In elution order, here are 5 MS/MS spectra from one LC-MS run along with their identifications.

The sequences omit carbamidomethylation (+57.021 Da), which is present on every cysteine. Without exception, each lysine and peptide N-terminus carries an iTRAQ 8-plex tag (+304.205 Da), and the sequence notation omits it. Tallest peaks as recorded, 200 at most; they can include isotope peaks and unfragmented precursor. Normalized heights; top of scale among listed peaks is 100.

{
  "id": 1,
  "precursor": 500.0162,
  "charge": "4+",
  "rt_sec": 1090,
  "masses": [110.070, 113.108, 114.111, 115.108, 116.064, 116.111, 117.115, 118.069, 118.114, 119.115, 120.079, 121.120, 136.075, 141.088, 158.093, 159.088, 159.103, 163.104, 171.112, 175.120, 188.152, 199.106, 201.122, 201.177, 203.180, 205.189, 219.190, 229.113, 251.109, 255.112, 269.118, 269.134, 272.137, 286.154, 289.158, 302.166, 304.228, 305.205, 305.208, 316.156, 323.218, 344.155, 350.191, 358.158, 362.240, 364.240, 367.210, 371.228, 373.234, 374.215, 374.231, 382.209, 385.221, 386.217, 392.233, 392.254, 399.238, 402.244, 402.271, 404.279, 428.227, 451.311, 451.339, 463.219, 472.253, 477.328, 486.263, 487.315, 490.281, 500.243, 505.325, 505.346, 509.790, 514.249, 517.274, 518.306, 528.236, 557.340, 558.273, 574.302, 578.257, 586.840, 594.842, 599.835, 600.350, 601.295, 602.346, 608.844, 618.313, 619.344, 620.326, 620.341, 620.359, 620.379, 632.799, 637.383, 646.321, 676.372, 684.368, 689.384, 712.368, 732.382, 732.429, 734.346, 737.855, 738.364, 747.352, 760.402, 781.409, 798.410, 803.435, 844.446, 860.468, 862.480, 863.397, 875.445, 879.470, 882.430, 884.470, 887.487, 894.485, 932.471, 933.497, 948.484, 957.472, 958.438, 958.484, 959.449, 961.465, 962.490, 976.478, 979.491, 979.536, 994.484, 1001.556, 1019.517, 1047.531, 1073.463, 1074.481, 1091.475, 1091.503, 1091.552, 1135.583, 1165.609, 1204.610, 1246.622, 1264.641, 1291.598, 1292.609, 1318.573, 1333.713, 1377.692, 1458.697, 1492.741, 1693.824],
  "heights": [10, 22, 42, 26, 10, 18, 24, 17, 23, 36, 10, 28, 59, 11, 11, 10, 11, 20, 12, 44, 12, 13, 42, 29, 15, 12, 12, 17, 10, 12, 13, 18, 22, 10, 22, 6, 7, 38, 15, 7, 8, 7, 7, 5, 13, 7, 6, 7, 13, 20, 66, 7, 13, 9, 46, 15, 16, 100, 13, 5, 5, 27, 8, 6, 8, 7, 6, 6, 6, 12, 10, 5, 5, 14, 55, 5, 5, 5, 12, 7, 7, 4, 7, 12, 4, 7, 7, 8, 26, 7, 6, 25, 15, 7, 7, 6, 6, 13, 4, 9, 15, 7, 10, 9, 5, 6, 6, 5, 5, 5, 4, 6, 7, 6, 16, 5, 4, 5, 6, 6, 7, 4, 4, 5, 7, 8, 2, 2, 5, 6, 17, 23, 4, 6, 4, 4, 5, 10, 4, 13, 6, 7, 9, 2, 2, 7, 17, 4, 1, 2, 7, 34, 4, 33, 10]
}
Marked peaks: 402.24 y3, 136.08 imm. Y, 517.27 y4, 175.12 y1, 201.12 int(LD-CO), 114.11 reporter ion, 119.12 reporter ion, 1377.69 y11, 1492.74 y12, 121.12 reporter ion, 618.31 y5, 115.11 reporter ion, 117.12 reporter ion, 118.11 reporter ion, 979.49 y8, 113.11 reporter ion, 272.14 y2-NH3, 289.16 y2, 116.11 reporter ion, 1264.64 y10, 229.11 int(LD), 399.24 int(IER), 305.21 tag ion, 392.25 b1, 620.36 b3, 199.11 int(PT), 385.22 y3-NH3, 599.84 b8-H2O++, 171.11 int(PT-CO), 158.09 y1-NH3, 505.33 b2, 286.15 int(ER), 1135.58 y9, 689.38 y11++, 608.84 b8++, 364.24 a1, 601.30 y5-NH3, 1246.62 y10-H2O, 632.80 y10++, 602.35 b3-H2O, 477.33 a2, 732.38 b10-NH3++, 738.36 y12-NH3++, 962.49 y8-NH3, 844.45 b5-H2O, 862.48 b5, 487.32 b2-H2O, 463.22 int(PTYT), 737.86 y12-H2O++, 961.47 y8-H2O, 358.16 int(DIE), 509.79 b6++, 882.43 y7, 781.41 y6, 798.41 b11++, 600.35 b8-NH3++, 803.44 y13++, 1001.56 b6-NH3
Candidate: SLDIERPTYTN(deam)LNR [99%]
Error: -8.8 ppm

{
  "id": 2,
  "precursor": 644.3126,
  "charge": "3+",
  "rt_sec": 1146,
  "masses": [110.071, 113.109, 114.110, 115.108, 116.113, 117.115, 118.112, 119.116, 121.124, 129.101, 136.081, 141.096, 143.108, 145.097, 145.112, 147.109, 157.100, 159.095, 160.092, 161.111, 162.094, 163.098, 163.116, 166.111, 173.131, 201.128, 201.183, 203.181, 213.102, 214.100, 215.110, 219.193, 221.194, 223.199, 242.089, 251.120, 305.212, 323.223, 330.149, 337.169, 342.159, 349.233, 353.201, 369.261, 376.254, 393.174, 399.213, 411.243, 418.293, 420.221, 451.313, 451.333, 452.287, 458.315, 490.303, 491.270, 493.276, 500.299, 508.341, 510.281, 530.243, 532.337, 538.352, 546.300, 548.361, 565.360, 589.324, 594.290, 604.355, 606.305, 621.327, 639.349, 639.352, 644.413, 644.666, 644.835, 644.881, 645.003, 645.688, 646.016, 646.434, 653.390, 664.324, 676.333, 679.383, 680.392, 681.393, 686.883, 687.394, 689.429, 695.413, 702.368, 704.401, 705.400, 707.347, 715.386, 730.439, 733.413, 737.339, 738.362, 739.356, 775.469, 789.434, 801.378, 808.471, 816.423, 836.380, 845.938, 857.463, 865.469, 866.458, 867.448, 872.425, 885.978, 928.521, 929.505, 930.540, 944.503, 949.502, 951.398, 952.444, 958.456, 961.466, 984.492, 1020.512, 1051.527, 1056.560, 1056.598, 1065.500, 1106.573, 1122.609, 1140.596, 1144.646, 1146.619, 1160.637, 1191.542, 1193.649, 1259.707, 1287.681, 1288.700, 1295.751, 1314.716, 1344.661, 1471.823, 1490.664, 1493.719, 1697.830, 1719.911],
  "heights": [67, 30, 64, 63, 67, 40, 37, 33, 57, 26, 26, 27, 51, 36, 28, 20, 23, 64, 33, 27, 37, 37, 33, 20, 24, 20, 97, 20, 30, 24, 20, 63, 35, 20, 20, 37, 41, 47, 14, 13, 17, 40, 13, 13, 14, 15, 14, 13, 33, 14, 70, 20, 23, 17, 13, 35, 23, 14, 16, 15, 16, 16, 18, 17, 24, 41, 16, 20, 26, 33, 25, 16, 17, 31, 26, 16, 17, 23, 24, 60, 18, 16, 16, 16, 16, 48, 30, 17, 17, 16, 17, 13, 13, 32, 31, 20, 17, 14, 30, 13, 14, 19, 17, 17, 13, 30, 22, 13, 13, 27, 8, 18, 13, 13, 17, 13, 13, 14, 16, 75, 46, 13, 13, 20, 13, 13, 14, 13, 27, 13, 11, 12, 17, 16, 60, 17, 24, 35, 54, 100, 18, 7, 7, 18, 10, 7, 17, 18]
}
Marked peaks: 951.40 b6, 451.31 y1, 116.11 reporter ion, 114.11 reporter ion, 115.11 reporter ion, 680.39 y3, 305.21 tag ion, 565.36 y2, 117.12 reporter ion, 118.11 reporter ion, 491.27 b2, 119.12 reporter ion, 707.35 b4, 681.39 y3 M+1, 113.11 reporter ion, 836.38 b5, 867.45 y4 M+1, 376.25 b1, 866.46 y4
Candidate: ADSEEDIWDNK via the M+1 peak [90%]
From protein: Protein TRIGALACTOSYLDIACYLGLYCEROL 4 (Ahy_B09g095966, A0A444XHJ4) | Residues: 266-276

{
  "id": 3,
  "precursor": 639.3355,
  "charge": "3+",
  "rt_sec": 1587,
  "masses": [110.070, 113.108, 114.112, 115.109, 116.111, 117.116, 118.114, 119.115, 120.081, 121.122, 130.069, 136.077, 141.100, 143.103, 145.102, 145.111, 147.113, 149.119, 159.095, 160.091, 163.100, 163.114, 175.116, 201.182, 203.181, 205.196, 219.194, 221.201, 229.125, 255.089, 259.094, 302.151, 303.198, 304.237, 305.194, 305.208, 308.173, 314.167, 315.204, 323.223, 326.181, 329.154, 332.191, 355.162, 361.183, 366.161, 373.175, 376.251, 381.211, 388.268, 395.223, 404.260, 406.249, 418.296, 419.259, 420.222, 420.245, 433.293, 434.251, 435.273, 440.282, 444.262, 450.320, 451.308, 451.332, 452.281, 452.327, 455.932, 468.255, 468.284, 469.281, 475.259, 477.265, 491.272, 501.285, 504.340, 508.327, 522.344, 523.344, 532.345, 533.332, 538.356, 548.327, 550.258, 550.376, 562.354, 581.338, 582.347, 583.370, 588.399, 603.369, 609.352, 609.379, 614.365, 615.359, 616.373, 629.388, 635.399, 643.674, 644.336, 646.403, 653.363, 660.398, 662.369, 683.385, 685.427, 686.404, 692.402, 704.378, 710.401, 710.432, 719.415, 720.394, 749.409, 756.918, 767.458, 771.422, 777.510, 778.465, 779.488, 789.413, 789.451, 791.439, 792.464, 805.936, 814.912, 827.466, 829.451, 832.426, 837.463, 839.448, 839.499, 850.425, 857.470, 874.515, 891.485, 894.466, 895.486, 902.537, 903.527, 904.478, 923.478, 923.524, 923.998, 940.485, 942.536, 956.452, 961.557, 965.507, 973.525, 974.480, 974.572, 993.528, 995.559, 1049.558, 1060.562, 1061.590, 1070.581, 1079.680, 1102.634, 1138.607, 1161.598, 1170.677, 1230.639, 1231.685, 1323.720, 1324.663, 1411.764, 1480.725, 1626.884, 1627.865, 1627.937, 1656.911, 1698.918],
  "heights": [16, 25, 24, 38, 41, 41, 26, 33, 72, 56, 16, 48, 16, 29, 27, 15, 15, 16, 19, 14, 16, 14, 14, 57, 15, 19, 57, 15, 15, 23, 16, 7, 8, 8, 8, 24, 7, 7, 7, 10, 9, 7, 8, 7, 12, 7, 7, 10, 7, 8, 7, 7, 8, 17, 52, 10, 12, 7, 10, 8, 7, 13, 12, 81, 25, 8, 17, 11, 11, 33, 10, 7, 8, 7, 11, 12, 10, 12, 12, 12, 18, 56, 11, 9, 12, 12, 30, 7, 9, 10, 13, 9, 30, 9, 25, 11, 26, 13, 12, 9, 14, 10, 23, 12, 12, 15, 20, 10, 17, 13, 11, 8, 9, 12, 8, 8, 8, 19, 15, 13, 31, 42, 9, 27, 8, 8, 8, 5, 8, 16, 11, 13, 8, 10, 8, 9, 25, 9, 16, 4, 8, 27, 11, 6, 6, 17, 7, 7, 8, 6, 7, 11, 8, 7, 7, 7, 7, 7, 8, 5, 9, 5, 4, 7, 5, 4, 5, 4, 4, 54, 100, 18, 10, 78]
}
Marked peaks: 451.31 y1, 121.12 reporter ion, 419.26 b1, 136.08 imm. Y, 117.12 reporter ion, 116.11 reporter ion, 115.11 reporter ion, 119.12 reporter ion, 923.48 b5, 792.46 b4, 118.11 reporter ion, 629.39 b3, 894.47 y6, 113.11 reporter ion, 305.21 tag ion, 114.11 reporter ion, 837.46 y5, 550.38 y2, 749.41 y11++, 895.49 a5, 644.34 y9++, 993.53 y7, 1061.59 b7-H2O, 1480.73 y11-NH3
Candidate: NPLYMVGN(deam)GDVK [95%]
Error: -25.4 ppm

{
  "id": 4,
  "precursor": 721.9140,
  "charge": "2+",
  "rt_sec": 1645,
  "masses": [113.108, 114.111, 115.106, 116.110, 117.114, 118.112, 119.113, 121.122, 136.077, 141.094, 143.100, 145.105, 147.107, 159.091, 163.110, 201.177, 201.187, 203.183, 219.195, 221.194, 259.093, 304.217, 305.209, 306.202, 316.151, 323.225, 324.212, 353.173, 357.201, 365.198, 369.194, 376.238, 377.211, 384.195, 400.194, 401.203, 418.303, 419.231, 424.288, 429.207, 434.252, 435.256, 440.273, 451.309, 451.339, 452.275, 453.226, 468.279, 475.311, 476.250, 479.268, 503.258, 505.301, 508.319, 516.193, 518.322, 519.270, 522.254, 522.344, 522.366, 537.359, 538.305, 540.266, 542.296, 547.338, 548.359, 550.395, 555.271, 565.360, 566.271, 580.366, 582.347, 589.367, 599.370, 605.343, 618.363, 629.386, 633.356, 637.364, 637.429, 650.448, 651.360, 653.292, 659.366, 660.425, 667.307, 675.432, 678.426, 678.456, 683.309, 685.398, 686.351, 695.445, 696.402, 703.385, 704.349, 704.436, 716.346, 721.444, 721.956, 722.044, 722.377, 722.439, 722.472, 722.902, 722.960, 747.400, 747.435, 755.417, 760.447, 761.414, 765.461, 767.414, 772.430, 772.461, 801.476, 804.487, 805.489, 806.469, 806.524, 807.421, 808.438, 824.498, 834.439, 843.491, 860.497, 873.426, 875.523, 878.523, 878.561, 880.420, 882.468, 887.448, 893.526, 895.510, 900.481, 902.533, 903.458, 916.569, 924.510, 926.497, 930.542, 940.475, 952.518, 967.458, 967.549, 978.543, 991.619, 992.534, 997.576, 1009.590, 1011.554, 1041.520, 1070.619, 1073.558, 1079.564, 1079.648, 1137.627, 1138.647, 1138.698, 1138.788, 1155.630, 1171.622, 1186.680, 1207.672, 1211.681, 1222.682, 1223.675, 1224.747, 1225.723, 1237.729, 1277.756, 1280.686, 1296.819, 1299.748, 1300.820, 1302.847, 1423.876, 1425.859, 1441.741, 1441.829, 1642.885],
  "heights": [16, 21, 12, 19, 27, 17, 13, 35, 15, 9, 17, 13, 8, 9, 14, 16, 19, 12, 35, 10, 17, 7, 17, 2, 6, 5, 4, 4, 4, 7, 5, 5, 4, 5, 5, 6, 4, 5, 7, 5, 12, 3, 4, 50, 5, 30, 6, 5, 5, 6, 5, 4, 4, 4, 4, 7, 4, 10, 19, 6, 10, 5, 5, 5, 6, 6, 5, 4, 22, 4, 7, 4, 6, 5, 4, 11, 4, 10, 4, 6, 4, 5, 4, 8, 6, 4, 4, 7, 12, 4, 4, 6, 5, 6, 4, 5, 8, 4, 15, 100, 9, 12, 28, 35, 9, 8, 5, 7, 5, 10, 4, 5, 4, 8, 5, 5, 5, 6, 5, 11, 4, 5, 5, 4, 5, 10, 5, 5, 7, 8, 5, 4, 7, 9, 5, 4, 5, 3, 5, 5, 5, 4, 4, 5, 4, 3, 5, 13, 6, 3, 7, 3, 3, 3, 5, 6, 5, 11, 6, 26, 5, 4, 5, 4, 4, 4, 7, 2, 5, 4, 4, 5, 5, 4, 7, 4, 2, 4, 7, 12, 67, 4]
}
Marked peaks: 1441.83 prec, 451.31 y1, 121.12 reporter ion, 117.11 reporter ion, 114.11 reporter ion, 116.11 reporter ion, 118.11 reporter ion, 305.21 tag ion, 113.11 reporter ion, 119.11 reporter ion, 991.62 y6-NH3, 115.11 reporter ion, 434.25 b1, 618.36 b3, 860.50 b5, 878.52 y5-NH3, 747.44 b4, 678.43 y3-NH3, 547.34 b2, 695.45 y3, 806.47 y4-H2O, 895.51 y5, 824.50 y4, 582.35 y2, 435.26 b1 M+1
Candidate: ELAELMK via the M+1 peak [99%]

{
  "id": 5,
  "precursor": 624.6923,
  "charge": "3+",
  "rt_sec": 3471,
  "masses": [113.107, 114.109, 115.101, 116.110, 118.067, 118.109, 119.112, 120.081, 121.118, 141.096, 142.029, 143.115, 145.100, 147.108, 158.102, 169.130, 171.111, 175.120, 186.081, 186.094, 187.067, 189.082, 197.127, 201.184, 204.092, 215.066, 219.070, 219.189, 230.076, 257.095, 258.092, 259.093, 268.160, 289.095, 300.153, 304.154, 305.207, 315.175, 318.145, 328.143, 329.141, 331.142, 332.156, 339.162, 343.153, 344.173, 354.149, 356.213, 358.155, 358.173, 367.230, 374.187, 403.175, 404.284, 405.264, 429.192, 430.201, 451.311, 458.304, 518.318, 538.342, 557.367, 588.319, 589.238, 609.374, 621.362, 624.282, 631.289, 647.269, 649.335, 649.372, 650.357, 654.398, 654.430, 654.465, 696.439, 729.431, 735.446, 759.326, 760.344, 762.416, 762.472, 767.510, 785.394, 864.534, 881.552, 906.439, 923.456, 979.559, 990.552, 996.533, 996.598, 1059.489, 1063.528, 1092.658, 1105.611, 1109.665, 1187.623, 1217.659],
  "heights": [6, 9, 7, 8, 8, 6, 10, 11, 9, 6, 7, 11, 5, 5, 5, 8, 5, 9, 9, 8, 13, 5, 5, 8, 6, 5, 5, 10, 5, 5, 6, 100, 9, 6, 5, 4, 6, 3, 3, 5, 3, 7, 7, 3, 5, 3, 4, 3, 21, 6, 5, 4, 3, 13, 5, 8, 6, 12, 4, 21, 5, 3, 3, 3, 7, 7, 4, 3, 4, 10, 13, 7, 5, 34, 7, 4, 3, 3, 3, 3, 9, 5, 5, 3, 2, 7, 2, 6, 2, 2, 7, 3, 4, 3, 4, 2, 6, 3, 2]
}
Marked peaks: 654.43 y6, 518.32 b2, 404.28 b1, 649.37 b3, 119.11 reporter ion, 114.11 reporter ion, 268.16 int(PVA), 121.12 reporter ion, 175.12 y1, 116.11 reporter ion, 115.10 reporter ion, 621.36 a3, 881.55 y8, 118.11 reporter ion, 305.21 tag ion, 1109.67 y10, 113.11 reporter ion, 367.23 int(PVAV), 762.47 b4, 767.51 y7, 1092.66 y10-NH3, 458.30 y4, 557.37 y5, 996.60 y9, 864.53 y8-NH3, 979.56 y9-NH3, 990.55 b6, 1217.66 b8
Candidate: VNMILDNLPVAVLR via the M+1 peak [99%]

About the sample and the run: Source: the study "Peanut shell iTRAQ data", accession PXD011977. The sample was sourced from Arachis hypogaea. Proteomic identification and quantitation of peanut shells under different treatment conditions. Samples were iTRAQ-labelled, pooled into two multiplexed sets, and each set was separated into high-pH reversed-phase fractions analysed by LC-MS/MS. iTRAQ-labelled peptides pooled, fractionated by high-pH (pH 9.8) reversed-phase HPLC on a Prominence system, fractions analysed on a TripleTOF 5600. Conditions of this sample: run type: fraction series; material: shell; extract: high-pH reversed-phase peptide fraction; itraq channels: mixed treatment conditions. Protease used: trypsin. These spectra were measured on TripleTOF 5600.